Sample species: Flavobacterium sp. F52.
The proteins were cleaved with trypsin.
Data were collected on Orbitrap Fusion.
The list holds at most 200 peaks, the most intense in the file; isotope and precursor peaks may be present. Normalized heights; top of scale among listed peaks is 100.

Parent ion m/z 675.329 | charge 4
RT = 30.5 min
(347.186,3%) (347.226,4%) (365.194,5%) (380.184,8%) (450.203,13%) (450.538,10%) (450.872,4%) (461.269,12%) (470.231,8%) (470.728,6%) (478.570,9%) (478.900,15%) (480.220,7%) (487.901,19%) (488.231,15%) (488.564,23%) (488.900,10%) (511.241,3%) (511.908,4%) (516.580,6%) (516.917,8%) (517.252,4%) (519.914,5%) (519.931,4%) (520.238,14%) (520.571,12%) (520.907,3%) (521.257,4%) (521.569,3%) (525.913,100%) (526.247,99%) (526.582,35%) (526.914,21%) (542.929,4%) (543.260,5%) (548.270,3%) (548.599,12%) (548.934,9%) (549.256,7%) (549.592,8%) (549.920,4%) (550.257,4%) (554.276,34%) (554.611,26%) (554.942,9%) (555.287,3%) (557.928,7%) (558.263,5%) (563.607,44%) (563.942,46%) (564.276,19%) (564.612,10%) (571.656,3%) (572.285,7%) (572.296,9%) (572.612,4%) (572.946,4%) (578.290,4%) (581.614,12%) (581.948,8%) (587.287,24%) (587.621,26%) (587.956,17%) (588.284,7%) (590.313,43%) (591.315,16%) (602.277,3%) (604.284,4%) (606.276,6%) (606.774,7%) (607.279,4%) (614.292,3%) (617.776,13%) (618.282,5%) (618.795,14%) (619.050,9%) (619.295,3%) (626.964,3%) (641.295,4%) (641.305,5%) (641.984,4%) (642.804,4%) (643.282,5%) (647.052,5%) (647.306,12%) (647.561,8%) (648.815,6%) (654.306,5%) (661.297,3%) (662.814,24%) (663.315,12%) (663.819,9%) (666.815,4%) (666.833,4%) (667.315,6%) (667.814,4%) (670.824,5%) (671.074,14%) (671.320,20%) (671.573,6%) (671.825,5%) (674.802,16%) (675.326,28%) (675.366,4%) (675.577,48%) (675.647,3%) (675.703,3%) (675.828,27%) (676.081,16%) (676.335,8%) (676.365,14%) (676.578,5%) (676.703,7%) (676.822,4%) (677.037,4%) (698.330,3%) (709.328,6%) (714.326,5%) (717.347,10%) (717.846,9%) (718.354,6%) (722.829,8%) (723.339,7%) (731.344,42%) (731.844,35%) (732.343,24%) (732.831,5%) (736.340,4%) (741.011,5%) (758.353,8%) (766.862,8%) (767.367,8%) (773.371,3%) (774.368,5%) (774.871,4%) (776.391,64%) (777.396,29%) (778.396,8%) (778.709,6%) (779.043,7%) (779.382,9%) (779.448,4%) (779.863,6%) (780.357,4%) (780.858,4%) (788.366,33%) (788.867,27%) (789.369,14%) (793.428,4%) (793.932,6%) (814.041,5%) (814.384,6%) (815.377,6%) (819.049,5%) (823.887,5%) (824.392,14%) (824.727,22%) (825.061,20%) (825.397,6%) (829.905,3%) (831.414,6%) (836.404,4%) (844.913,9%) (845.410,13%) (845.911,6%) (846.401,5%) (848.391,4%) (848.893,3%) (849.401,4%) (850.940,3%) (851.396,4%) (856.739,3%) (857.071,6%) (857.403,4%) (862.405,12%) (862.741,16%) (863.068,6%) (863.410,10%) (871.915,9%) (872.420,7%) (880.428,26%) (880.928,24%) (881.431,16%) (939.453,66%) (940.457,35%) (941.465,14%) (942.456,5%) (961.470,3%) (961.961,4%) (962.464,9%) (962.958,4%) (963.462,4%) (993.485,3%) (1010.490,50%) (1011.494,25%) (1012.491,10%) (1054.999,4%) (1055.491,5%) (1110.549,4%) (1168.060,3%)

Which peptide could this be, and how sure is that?
INHDYIERPGEHNLAYWENSLK
Confidence: confident
Not ruled out: none close

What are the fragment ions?
347.186 = b3-H2O+; 347.226 = y3+; 365.194 = b3+; 380.184 = y6-NH3++; 461.269 = y4+; 470.231 = y7++; 470.728 = y7++ 13C; 480.220 = b4+; 487.901 = b12+++; 488.231 = b12+++ 13C; 488.564 = b12+++ 13C2; 488.900 = b12+++ 13C3; 521.257 = b8++; 525.913 = b13+++; 526.247 = b13+++ 13C; 526.582 = b13+++ 13C2; 526.914 = b13+++ 13C3; 563.607 = b14+++; 563.942 = b14+++ 13C; 564.276 = b14+++ 13C2; 564.612 = b14+++ 13C3; 572.296 = y5-H2O+; 587.287 = b15+++; 587.621 = b15+++ 13C; 587.956 = b15+++ 13C2; 590.313 = y5+; 591.315 = y5+ 13C; 643.282 = b5+; 654.306 = b11-NH3++; 662.814 = b11++; 663.315 = b11++ 13C; 663.819 = b11++ 13C2; 670.824 = p-H2O++++; 671.074 = p-NH3++++; 671.320 = p-NH3++++ 13C; 671.573 = p-NH3++++ 13C2; 671.825 = p-NH3++++ 13C3; 675.326 = p++++; 675.577 = p++++ 13C; 675.828 = p++++ 13C2; 676.081 = p++++ 13C3; 722.829 = b12-NH3++; 731.344 = b12++; 731.844 = b12++ 13C; 732.343 = b12++ 13C2; 776.391 = y6+; 777.396 = y6+ 13C; 778.396 = y6+ 13C2; 778.709 = y19+++; 779.043 = y19+++ 13C; 779.382 = y19+++ 13C2; 788.366 = b13++; 788.867 = b13++ 13C; 789.369 = b13++ 13C2; 824.392 = y20+++; 824.727 = y20+++ 13C; 825.061 = y20+++ 13C2; 825.397 = y20+++ 13C3; 836.404 = b14-NH3++; 844.913 = b14++; 845.410 = b14++ 13C; 845.911 = b14++ 13C2; 851.396 = b21+++; 862.405 = y21+++; 862.741 = y21+++ 13C; 863.068 = y21+++ 13C2; 863.410 = y21+++ 13C3; 871.915 = b15-NH3++; 872.420 = b15-NH3++ 13C; 880.428 = b15++; 880.928 = b15++ 13C; 881.431 = b15++ 13C2; 939.453 = y7+; 940.457 = y7+ 13C; 941.465 = y7+ 13C2; 961.961 = b16++; 962.464 = b16++ 13C; 962.958 = b16++ 13C2; 963.462 = b16++ 13C3; 1010.490 = y8+; 1011.494 = y8+ 13C; 1012.491 = y8+ 13C2; 1054.999 = b17++

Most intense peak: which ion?
Ion: b13+++. m/z: 525.913. Corresponds to the first 13 residues (INHDYIERPGEHN), charge 3+.

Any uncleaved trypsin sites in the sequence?
None present.

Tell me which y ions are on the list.
y3, y4, y5, y6, y7, y8, y19, y20 and y21.